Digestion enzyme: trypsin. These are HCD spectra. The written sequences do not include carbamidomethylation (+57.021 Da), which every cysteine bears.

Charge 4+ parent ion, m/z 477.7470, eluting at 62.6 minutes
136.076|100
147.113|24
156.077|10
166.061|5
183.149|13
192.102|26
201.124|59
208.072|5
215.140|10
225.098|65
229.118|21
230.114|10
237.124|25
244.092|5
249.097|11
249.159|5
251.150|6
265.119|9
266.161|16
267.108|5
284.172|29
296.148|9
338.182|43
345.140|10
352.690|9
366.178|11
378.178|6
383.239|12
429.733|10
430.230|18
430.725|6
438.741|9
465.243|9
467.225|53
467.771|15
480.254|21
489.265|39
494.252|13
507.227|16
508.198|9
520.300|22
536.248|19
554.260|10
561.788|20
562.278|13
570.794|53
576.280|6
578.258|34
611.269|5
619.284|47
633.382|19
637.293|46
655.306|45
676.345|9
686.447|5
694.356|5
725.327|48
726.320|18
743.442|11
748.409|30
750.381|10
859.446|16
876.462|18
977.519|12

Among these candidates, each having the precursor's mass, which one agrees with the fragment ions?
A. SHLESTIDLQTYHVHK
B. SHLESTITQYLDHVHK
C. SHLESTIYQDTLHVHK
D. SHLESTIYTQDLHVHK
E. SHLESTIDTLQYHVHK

SHLESTIYTQDLHVHK, candidate D. Looking at matched b and y ions, we get 10 for A, 11 for B, 13 for C, 16 for D and 10 for E.

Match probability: 99%
Ions assigned: 136.08: immonium Y, 147.11: y1, 201.12: internal-DL-28, 215.14: internal-TI, 225.10: b2, 229.12: internal-DL, 230.11: internal-TQ, 237.12: internal-YT-28, 244.09: internal-QD, 251.15: internal-HL, 265.12: internal-YT, 266.16: y2-18, 284.17: y2, 338.18: b3, 345.14: internal-TQD, 366.18: internal-DLH, 383.24: y3, 429.73: y7-18^2, 438.74: y7^2, 465.24: internal-DLHV, 467.23: b4, 480.25: y8-18^2, 489.27: y8^2, 520.30: y4, 536.25: b5-18, 554.26: b5, 561.79: y9-18^2, 562.28: y9-17^2, 570.79: y9^2, 633.38: y5, 637.29: b6-18, 655.31: b6, 748.41: y6, 750.38: b7-18, 859.45: y7-17, 876.46: y7, 977.52: y8